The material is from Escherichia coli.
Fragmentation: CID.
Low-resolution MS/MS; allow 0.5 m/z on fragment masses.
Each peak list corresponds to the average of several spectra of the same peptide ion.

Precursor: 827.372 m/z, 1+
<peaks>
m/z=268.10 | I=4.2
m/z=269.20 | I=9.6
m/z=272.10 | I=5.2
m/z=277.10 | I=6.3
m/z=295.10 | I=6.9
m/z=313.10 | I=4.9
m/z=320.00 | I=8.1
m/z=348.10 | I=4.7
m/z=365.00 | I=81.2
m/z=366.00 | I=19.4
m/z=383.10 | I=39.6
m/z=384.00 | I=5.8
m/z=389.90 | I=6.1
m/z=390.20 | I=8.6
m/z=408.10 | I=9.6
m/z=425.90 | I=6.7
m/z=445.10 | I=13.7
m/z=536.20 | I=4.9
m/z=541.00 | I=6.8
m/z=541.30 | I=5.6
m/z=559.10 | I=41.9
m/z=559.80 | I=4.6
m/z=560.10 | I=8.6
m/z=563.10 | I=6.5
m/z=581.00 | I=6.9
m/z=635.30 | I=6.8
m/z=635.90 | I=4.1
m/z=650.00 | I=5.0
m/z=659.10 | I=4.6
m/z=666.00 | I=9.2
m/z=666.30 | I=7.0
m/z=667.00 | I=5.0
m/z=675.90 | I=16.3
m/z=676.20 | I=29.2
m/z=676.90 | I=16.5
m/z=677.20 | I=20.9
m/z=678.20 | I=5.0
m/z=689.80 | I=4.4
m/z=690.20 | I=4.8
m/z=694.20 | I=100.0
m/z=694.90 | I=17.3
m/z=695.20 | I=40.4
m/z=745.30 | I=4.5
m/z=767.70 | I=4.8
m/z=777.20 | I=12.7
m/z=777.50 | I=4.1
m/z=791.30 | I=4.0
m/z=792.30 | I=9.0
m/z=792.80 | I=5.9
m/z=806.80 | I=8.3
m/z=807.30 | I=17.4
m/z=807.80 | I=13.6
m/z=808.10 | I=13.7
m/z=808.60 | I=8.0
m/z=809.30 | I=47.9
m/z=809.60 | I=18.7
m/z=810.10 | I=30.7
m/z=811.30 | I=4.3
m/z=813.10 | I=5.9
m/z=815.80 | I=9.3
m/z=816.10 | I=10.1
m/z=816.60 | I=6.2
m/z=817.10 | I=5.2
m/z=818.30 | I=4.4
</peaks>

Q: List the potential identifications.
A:
  HMNPTLD: firm

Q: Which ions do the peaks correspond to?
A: 445.10 -> y_4 | 559.10 -> y_5 | 383.10 -> b_3 | 694.20 -> b_6 | 365.00 -> b_3-H2O | 676.20 -> b_6-H2O | 809.30 -> precursor-H2O | 366.00 -> b_3-H2O isotope | 384.00 -> b_3 isotope

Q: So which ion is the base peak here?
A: m/z 694.20 represents b_6, namely the first 6 residues (HMNPTL), charge 1+.